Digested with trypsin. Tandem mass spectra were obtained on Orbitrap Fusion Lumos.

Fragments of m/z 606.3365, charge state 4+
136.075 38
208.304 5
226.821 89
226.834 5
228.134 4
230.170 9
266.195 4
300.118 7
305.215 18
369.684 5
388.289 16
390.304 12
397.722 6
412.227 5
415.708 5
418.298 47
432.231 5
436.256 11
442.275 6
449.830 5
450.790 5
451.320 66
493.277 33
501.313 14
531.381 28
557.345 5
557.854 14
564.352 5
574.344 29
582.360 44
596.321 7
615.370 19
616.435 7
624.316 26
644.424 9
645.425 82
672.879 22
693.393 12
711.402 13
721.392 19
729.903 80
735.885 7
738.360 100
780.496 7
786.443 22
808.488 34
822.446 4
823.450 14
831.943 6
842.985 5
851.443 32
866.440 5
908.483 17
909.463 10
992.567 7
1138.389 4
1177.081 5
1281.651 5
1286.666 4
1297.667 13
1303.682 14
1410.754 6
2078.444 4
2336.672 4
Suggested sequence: (tmtpro)-MGMNIINDDITGRVHK(tmtpro)
P(correct): 99%
Modifications: a TMTpro tag on the N-terminus and a TMTpro tag on K16 | Elemental formula: C91[13C]14H178N26[15N]4O30S2 | Precursor mass error: +2.1 ppm | Bond coverage: 12 of 15 | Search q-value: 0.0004
Matched peaks:
136.075 38 unknown
208.304 5 unknown
226.821 89 unknown
226.834 5 unknown
228.134 4 int(NI)
230.170 9 unknown
266.195 4 unknown
300.118 7 unknown
305.215 18 intact tag
369.684 5 unknown
388.289 16 unknown
390.304 12 unknown
397.722 6 unknown
412.227 5 unknown
415.708 5 unknown
418.298 47 unknown
432.231 5 unknown
436.256 11 b1
442.275 6 y5-NH3++
449.830 5 unknown
450.790 5 y5++
451.320 66 y1
493.277 33 b2
501.313 14 y6++
531.381 28 unknown
557.345 5 unknown
557.854 14 y7++
564.352 5 unknown
574.344 29 unknown
582.360 44 unknown
596.321 7 a3
615.370 19 y8++
616.435 7 unknown
624.316 26 b3
644.424 9 unknown
645.425 82 unknown
672.879 22 y9++
693.393 12 unknown
711.402 13 unknown
721.392 19 y10-NH3++
729.903 80 y10++
735.885 7 unknown
738.360 100 b4
780.496 7 unknown
786.443 22 y11++
808.488 34 unknown
822.446 4 unknown
823.450 14 a5
831.943 6 unknown
842.985 5 y12++
851.443 32 b5
866.440 5 unknown
908.483 17 unknown
909.463 10 b14-NH3++
992.567 7 unknown
1138.389 4 unknown
1177.081 5 unknown
1281.651 5 unknown
1286.666 4 unknown
1297.667 13 unknown
1303.682 14 unknown
1410.754 6 unknown
2078.444 4 unknown
2336.672 4 unknown